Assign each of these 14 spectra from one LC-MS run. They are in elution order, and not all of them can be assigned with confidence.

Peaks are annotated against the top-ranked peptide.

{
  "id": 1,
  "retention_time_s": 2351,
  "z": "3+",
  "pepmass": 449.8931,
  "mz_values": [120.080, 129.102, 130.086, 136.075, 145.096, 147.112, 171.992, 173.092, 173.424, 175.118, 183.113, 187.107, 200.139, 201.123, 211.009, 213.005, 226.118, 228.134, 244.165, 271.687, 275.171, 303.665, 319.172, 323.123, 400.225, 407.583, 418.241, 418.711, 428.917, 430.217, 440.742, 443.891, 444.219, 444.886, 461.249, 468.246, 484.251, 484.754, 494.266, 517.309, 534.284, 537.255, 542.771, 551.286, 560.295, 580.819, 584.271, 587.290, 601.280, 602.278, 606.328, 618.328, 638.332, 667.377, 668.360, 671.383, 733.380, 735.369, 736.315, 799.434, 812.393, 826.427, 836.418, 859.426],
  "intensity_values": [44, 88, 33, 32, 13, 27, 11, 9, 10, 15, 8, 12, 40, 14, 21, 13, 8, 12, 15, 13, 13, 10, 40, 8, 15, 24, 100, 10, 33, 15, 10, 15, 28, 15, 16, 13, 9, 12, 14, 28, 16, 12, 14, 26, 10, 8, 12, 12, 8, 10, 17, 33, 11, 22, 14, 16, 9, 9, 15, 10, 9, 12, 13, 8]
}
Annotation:
y1: 147.112
y3: 275.171
y8: 859.426
y8²⁺: 430.217
y9²⁺: 494.266
y10²⁺: 551.286
b9²⁺: 537.255
b11²⁺: 601.280
y1-H2O: 129.102
y1-NH3: 130.086
y2-H2O: 200.139
y2-NH3: 201.123
y10-NH3²⁺: 542.771
precursor-H2O³⁺: 443.891
precursor-NH3³⁺: 444.219
immonium F: 120.080
Best candidate: (+27.99)-AFNKTDRPDGAK
P(correct): 0.35
Competing matches: none of these (prob. 0.65)

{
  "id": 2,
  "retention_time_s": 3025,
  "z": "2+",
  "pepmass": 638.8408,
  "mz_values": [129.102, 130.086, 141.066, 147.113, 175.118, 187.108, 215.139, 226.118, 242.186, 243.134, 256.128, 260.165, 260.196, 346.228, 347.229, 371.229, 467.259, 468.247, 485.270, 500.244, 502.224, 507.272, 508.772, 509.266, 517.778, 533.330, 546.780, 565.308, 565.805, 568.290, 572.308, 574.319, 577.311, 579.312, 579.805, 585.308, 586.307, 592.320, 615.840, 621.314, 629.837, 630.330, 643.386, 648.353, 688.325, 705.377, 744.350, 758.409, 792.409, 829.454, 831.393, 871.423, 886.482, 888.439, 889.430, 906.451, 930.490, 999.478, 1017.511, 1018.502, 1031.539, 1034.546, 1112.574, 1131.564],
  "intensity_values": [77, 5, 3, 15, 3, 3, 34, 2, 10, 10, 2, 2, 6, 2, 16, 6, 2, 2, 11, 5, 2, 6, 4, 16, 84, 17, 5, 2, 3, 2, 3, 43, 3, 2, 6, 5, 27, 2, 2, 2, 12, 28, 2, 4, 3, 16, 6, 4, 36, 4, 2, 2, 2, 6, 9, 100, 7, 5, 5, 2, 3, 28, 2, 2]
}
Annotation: none made
Best candidate: no peptide assigned

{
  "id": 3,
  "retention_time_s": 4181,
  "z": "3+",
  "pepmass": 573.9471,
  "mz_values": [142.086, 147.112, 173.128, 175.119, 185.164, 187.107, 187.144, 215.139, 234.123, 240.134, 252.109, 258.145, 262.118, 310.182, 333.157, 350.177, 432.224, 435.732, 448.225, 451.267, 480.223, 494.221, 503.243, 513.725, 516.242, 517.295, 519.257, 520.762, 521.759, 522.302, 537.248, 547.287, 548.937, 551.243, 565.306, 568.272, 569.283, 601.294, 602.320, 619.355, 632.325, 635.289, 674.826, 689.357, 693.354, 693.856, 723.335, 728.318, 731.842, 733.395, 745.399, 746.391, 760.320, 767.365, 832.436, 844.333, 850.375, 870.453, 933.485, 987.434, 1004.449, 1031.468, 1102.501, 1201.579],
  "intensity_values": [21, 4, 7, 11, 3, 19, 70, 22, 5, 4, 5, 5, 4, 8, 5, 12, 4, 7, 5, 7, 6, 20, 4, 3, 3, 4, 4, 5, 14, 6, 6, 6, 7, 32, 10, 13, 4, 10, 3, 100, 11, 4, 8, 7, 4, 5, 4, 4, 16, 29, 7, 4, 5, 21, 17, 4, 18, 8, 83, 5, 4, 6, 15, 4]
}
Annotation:
y1: 175.119
y3: 451.267
y4: 522.302
y5: 619.355
y5²⁺: 310.182
y6: 733.395
y7: 870.453
y7²⁺: 435.732
y8: 1031.468
y8²⁺: 516.242
y9: 1102.501
y10: 1201.579
y10²⁺: 601.294
y11²⁺: 674.826
y12²⁺: 731.842
y13²⁺: 767.365
b2: 258.145
b4: 519.257
b6: 689.357
b7: 850.375
b8: 987.434
b8²⁺: 494.221
b9²⁺: 551.243
b11²⁺: 635.289
y5-NH3: 602.320
y12-NH3²⁺: 723.335
b2-H2O: 240.134
precursor-NH3³⁺: 568.272
int. NF-CO: 234.123
int. HN: 252.109
int. NF: 262.118
int. ANF: 333.157
int. ANFV: 432.224
Best candidate: K[+58.0055]ANFVAC[+58.0055]HNPAYIR
P(correct): 0.40
Competing matches: none of these (prob. 0.60)

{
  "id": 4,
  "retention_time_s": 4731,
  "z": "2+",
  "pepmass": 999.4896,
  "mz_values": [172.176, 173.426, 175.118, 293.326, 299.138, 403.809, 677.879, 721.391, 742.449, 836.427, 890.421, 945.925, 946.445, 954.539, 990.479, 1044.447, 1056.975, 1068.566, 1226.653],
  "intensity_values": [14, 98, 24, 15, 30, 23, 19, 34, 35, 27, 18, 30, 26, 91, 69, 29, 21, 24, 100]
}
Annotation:
y1: 175.118
y7: 742.449
y9: 954.539
y10: 1068.566
y12: 1226.653
y13²⁺: 677.879
y14²⁺: 721.391
a2: 299.138
precursor-NH3²⁺: 990.479
Best candidate: YYNDSKGTNPDAAIQALR via the M+1 peak
P(correct): 0.90
Theoretical neutral mass: 1995.9650 Da; Share of listed intensity explained: 59%; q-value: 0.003

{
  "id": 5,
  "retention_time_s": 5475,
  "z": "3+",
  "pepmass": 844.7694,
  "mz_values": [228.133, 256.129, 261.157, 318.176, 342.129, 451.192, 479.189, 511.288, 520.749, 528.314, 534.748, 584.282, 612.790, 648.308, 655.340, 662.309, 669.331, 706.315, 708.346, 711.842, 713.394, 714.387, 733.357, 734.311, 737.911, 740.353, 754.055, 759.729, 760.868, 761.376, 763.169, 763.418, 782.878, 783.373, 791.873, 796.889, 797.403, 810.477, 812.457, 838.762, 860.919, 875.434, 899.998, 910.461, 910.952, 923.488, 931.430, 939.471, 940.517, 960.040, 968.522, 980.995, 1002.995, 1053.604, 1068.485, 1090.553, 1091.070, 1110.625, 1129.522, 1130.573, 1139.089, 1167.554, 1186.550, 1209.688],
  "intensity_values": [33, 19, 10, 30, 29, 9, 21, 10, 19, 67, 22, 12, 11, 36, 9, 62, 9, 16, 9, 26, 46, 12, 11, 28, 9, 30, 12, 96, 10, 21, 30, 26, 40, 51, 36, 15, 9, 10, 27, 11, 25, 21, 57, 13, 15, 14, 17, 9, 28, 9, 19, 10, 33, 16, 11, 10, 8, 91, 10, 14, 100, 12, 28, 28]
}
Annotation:
y2: 261.157
y3: 318.176
y5: 528.314
y7: 713.394
y8: 812.457
y9: 940.517
y10: 1053.604
y11: 1110.625
y12: 1209.688
y15²⁺: 737.911
y18²⁺: 899.998
y19²⁺: 968.522
y21²⁺: 1090.553
y22²⁺: 1139.089
y22³⁺: 759.729
b3: 256.129
b7: 734.311
b11: 1129.522
b12: 1186.550
b13²⁺: 662.309
b14²⁺: 711.842
b15²⁺: 740.353
b16²⁺: 796.889
b17²⁺: 860.919
b18²⁺: 910.461
b20²⁺: 1002.995
y5-NH3: 511.288
y9-NH3: 923.488
y22-NH3²⁺: 1130.573
b10-H2O²⁺: 520.749
a3: 228.133
a7: 706.315
precursor-H2O³⁺: 838.762
int. PED: 342.129
int. PEDH: 479.189
Best candidate: (+27.99)-GGIPEDHPLNAGHVGIQVGQPIGNK
P(correct): 0.60
Competing matches: none of these (prob. 0.40)

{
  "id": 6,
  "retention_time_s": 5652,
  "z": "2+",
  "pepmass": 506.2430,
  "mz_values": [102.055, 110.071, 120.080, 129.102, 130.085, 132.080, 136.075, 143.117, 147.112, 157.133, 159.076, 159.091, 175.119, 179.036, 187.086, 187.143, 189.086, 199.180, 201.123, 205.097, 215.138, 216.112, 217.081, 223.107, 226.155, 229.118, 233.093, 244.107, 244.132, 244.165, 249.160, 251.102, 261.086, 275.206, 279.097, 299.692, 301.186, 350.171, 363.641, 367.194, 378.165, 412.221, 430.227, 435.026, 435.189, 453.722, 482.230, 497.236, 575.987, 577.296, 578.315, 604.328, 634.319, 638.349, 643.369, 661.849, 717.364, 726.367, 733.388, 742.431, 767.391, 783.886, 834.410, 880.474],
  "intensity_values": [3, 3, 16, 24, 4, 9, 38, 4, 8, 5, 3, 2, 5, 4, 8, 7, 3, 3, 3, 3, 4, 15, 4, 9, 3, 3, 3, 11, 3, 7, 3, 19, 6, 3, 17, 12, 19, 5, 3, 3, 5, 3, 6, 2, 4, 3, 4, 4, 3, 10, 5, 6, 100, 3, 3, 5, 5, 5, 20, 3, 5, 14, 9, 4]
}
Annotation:
y1: 147.112
y2: 244.165
y3: 301.186
y4: 430.227
y5: 577.296
y6: 634.319
y7: 733.388
y7²⁺: 367.194
b2: 279.097
b3: 378.165
b4: 435.189
y1-H2O: 129.102
y1-NH3: 130.085
y2-H2O: 226.155
y4-H2O: 412.221
b2-H2O: 261.086
a2: 251.102
a3: 350.171
precursor-H2O²⁺: 497.236
int. GF: 205.097
immonium E: 102.055
immonium F: 120.080
immonium Y: 136.075
Best candidate: (+27.99)-SYVGFEGPK
P(correct): 0.65
Competing matches: S(+27.99)YVGFEGPK (prob. 0.20)
Taxon: [Clostridium] asparagiforme

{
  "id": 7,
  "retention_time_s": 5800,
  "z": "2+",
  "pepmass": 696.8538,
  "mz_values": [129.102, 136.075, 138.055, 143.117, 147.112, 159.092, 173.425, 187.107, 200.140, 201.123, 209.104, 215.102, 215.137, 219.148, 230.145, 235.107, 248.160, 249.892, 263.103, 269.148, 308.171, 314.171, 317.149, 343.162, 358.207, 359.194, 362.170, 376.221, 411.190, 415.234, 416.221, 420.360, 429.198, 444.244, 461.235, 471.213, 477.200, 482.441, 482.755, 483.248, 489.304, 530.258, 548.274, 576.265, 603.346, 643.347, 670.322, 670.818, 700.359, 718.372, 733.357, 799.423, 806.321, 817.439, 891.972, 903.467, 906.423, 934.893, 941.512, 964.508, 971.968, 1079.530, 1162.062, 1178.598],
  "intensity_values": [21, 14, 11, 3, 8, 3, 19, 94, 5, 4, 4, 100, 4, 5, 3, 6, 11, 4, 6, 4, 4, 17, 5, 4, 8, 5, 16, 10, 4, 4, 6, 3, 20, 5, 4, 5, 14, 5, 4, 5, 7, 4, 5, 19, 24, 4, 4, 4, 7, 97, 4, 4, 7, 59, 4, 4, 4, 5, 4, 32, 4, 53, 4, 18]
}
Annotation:
y1: 147.112
y2: 248.160
y3: 376.221
y4: 489.304
y5: 603.346
y6: 718.372
y7: 817.439
y8: 964.508
y8²⁺: 482.755
y9: 1079.530
y10: 1178.598
b2: 215.102
b3: 314.171
b4: 429.198
b5: 576.265
y1-H2O: 129.102
y3-H2O: 358.207
y3-NH3: 359.194
y6-H2O: 700.359
y7-H2O: 799.423
b4-H2O: 411.190
a2: 187.107
a5: 548.274
int. DF-CO: 235.107
int. DF: 263.103
int. N(+0.98)NI: 343.162
int. VDF: 362.170
int. VVDF: 461.235
int. DFVN(+0.98): 477.200
Best candidate: DVVDFVN(+0.98)NIQTK
P(correct): 0.98
Theoretical neutral mass: 1391.6933 Da; Share of listed intensity explained: 79%; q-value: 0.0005; Taxon: Enterocloster hominis

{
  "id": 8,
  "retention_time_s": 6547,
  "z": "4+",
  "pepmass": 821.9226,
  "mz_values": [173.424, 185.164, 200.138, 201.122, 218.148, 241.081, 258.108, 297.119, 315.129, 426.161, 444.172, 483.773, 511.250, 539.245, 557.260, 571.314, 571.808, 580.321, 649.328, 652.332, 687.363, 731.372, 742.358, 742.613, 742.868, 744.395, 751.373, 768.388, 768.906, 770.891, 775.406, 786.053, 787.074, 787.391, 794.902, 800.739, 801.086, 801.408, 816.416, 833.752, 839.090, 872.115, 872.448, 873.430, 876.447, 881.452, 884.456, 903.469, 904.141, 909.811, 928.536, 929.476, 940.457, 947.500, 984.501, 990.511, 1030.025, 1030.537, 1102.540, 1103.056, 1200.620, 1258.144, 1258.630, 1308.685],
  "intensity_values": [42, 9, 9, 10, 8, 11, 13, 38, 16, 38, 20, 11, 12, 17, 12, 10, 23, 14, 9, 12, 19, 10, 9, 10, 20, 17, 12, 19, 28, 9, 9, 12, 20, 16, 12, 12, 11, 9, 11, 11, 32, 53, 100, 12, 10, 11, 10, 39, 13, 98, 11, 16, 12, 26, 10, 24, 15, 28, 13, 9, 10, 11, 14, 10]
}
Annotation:
y2: 218.148
y7: 775.406
y9: 903.469
y11²⁺: 580.321
y13²⁺: 687.363
y18³⁺: 649.328
y19²⁺: 1030.025
y22²⁺: 1200.620
y22³⁺: 800.739
y23²⁺: 1258.144
y23³⁺: 839.090
y24³⁺: 872.115
y25³⁺: 909.811
y26³⁺: 947.500
y27³⁺: 990.511
b3: 315.129
b4: 444.172
b5: 557.260
y2-H2O: 200.138
y2-NH3: 201.122
y5-H2O: 571.314
y11-NH3²⁺: 571.808
b3-H2O: 297.119
b4-H2O: 426.161
b5-H2O: 539.245
b6-H2O: 652.332
int. QE: 258.108
y24³⁺ isotope: 872.448
Best candidate: EGQEILVDNNLLSVRDDVDQKGASVEEIAK via the M+1 peak
P(correct): 0.90
Theoretical neutral mass: 3282.6579 Da; Share of listed intensity explained: 58%; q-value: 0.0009; Taxon: Enterocloster citroniae

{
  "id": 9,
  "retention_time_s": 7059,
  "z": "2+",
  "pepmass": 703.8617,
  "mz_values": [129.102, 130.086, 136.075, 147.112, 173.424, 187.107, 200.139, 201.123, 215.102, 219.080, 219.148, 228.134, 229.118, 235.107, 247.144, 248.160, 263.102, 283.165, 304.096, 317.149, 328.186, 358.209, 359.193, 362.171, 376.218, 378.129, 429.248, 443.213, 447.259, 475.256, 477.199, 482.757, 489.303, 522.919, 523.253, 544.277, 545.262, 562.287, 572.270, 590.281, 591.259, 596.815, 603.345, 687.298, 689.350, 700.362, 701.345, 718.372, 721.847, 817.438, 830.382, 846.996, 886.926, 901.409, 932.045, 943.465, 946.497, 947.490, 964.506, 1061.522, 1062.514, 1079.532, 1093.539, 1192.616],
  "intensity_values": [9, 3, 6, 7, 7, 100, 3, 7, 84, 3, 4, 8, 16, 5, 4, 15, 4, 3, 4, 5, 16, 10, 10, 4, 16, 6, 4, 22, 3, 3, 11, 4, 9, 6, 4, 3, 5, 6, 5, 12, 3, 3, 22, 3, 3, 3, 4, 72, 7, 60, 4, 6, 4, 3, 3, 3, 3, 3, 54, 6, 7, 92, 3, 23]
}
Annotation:
y1: 147.112
y2: 248.160
y3: 376.218
y4: 489.303
y5: 603.345
y6: 718.372
y7: 817.438
y8: 964.506
y8²⁺: 482.757
y9: 1079.532
y10: 1192.616
y10²⁺: 596.815
b2: 215.102
b3: 328.186
b4: 443.213
b5: 590.281
b6: 689.350
y1-H2O: 129.102
y1-NH3: 130.086
y3-H2O: 358.209
y3-NH3: 359.193
y6-H2O: 700.362
y6-NH3: 701.345
y8-H2O: 946.497
y8-NH3: 947.490
y9-H2O: 1061.522
y9-NH3: 1062.514
b5-H2O: 572.270
a2: 187.107
a5: 562.287
int. NI-CO: 200.139
int. ID-CO: 201.123
int. FV-CO: 219.148
int. NI: 228.134
int. ID: 229.118
int. DF-CO: 235.107
int. FV: 247.144
int. DF: 263.102
int. DFV: 362.171
int. VIDF: 475.256
int. DFVN(+0.98): 477.199
Best candidate: DVIDFVN(+0.98)NIQTK
P(correct): 0.98
Theoretical neutral mass: 1405.7089 Da; Share of listed intensity explained: 89%; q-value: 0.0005; Taxon: [Clostridium] asparagiforme

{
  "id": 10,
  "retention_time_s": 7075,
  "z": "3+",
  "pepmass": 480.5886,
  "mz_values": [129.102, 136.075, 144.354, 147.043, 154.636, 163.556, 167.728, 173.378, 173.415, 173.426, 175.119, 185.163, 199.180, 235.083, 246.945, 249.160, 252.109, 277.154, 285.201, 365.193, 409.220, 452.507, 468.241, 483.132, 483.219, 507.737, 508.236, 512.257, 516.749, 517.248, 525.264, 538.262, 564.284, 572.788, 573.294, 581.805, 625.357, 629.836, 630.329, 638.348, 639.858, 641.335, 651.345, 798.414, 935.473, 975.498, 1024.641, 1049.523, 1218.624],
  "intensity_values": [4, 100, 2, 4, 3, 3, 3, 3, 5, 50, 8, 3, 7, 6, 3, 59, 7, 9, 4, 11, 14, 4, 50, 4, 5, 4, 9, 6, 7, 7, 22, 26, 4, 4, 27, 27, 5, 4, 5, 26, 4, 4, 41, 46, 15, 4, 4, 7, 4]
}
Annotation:
y1: 175.119
y3: 409.220
y4: 538.262
y5: 651.345
y6: 798.414
y7: 935.473
y7²⁺: 468.241
y8: 1049.523
y8²⁺: 525.264
y9²⁺: 581.805
y10²⁺: 638.348
b2: 277.154
b5: 641.335
y8-NH3²⁺: 516.749
y9-NH3²⁺: 573.294
y10-NH3²⁺: 629.836
a2: 249.160
int. NH: 252.109
int. LNH: 365.193
immonium Y: 136.075
y8-NH3²⁺ isotope: 517.248
Best candidate: YLLNHFLESFR via the M+1 peak
P(correct): 0.95
Theoretical neutral mass: 1437.7405 Da; Share of listed intensity explained: 76%

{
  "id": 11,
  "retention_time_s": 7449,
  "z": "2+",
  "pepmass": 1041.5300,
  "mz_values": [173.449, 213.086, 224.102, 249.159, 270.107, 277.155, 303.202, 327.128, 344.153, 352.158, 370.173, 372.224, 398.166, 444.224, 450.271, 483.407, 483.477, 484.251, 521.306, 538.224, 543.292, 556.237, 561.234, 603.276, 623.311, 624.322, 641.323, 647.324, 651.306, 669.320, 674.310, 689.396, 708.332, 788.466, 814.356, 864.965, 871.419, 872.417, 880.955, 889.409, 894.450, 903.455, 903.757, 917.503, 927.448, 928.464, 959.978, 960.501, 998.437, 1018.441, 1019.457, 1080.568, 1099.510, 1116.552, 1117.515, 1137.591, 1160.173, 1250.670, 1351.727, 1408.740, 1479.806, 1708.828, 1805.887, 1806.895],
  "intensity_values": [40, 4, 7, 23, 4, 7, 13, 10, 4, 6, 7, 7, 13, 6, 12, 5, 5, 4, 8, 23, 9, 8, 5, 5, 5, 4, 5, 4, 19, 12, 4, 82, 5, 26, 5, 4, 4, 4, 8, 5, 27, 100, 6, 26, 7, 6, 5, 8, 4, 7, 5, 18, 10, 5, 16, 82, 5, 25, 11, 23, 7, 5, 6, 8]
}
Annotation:
y3: 303.202
y4: 450.271
y5: 521.306
y7: 689.396
y8: 788.466
y9: 917.503
y10: 1080.568
y11: 1137.591
y12: 1250.670
y13: 1351.727
y14: 1408.740
y18: 1708.828
y19: 1805.887
y19²⁺: 903.455
b2: 277.155
b6: 603.276
b7: 674.310
y19-H2O²⁺: 894.450
b10-H2O: 927.448
a2: 249.159
int. PS(+27.99): 213.086
int. PS(+27.99)G: 270.107
int. PS(+27.99)GG: 327.128
int. PS(+27.99)GGA: 398.166
int. PAAFG: 444.224
int. PAAFGV: 543.292
y19 isotope: 1806.895
Best candidate: YLPS(+27.99)GGAGTLGYEVPAAFGVK
P(correct): 0.85
Competing matches: none of these (prob. 0.15)
Theoretical neutral mass: 2081.0470 Da; Share of listed intensity explained: 66%; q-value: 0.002

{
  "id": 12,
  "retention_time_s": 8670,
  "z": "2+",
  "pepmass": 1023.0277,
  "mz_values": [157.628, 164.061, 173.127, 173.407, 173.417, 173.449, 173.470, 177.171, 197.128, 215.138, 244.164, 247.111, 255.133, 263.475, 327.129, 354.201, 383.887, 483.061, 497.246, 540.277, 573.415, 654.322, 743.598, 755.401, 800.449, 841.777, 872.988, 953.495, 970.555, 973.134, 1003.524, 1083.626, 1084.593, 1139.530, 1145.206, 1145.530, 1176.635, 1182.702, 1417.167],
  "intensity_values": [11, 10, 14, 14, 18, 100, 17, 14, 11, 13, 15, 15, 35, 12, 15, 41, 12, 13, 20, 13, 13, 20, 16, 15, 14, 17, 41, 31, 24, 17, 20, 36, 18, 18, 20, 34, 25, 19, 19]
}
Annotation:
y2: 244.164
y7: 800.449
y9: 970.555
y10: 1083.626
y11: 1182.702
b12: 1145.530
Best candidate: GTDSDSDLAVIAVSLENIPK via the M+1 peak
P(correct): 0.90
Theoretical neutral mass: 2043.0372 Da; Share of listed intensity explained: 17%; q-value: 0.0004; Taxon: [Clostridium] asparagiforme

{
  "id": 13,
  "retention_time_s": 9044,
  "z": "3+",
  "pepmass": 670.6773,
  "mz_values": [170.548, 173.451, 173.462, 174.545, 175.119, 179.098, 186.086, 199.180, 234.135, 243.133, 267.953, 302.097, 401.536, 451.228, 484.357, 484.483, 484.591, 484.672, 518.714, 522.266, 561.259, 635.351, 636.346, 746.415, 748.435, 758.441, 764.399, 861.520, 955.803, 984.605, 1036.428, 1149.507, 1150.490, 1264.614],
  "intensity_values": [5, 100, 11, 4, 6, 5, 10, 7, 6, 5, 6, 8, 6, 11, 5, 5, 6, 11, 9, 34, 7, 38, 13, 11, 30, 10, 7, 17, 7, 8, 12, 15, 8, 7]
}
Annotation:
y1: 175.119
y3: 451.228
y4: 522.266
y5: 635.351
y6: 748.435
y7: 861.520
b3: 302.097
b9: 1036.428
b9²⁺: 518.714
b10: 1149.507
Best candidate: N(+0.98)GEYQEAKDILLLAFER
P(correct): 0.95
Theoretical neutral mass: 2009.0106 Da; Share of listed intensity explained: 40%; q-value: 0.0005; Taxon: Enterocloster hominis

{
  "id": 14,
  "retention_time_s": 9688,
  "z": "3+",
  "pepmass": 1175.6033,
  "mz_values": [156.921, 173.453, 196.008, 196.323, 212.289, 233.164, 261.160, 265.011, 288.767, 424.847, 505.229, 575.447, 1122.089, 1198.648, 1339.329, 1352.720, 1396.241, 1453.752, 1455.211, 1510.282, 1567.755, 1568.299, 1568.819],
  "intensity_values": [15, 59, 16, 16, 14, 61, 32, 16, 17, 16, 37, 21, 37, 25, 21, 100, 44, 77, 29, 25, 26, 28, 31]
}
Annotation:
y25²⁺: 1352.720
y26²⁺: 1396.241
y27²⁺: 1453.752
y28²⁺: 1510.282
b2: 261.160
b4: 505.229
a2: 233.164
Best candidate: FLEDIDSPNVEVILDAVNLIGPDSVSPESQRR via the M+1 peak
P(correct): 0.60
Competing matches: none of these (prob. 0.40)

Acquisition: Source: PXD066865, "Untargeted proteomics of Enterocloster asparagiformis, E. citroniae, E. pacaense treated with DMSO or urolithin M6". Experimental condition: material: cell lysate; treatment: vehicle (DMSO); time: 4 h. Digestion protease: trypsin. MS/MS acquired on Orbitrap Fusion.